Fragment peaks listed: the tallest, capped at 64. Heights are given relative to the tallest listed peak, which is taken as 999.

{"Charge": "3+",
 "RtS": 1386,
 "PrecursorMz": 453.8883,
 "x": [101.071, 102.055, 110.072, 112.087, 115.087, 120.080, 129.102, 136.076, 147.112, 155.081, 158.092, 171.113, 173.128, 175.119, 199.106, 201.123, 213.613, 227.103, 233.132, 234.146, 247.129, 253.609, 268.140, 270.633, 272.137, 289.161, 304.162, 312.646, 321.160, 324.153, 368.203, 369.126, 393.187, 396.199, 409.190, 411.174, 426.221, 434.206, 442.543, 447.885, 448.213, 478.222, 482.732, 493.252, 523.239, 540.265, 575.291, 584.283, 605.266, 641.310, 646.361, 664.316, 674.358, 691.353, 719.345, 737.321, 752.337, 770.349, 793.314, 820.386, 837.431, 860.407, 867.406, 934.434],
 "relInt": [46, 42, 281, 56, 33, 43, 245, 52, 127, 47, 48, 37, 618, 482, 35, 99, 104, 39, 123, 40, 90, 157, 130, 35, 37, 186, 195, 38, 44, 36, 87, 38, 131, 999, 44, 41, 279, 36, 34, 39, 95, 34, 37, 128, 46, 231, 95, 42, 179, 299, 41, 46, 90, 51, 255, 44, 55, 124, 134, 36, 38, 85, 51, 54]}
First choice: (pyro)-QRQPPETNHNR
Estimated confidence: 99%
Modifications: cyclisation to pyroglutamate on the N-terminus
Chemical formula: C55H86N22O19
Monoisotopic mass: 1358.6440 Da
Precursor mass error: -0.7 ppm
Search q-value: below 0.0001
Protein's organism: Saccharomyces cerevisiae
Residues whose order the peaks leave open: Q1-R2
Fragment matches: [(101.071, "immonium Q"), (102.055, "immonium E"), (110.072, "immonium H"), (112.087, "immonium R-NH3"), (158.092, "y1-NH3"), (175.119, "y1"), (199.106, "internal-PE-CO"), (213.613, "y3++"), (227.103, "internal-PE"), (247.129, "b4++"), (268.140, "b2"), (270.633, "y4++"), (272.137, "y2-NH3"), (289.161, "y2"), (312.646, "y5-NH3++"), (321.160, "y5++"), (324.153, "internal-PPE"), (368.203, "a3"), (396.199, "b3"), (409.190, "y3-NH3"), (426.221, "y3"), (434.206, "y7++"), (447.885, "precursor-H2O+++"), (448.213, "precursor-NH3+++"), (482.732, "y8++"), (493.252, "b4"), (523.239, "y4-NH3"), (540.265, "y4"), (641.310, "y5"), (691.353, "a6"), (719.345, "b6"), (752.337, "y6-H2O"), (770.349, "y6"), (820.386, "b7"), (867.406, "y7"), (934.434, "b8")]

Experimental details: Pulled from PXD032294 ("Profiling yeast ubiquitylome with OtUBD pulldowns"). The analysed material came from Saccharomyces cerevisiae. Conditions of this sample: material: whole cell lysate, affinity pulldown eluate; medium: YPD; time: mid-exponential phase. enzyme=trypsin. The measurements were made on Q Exactive.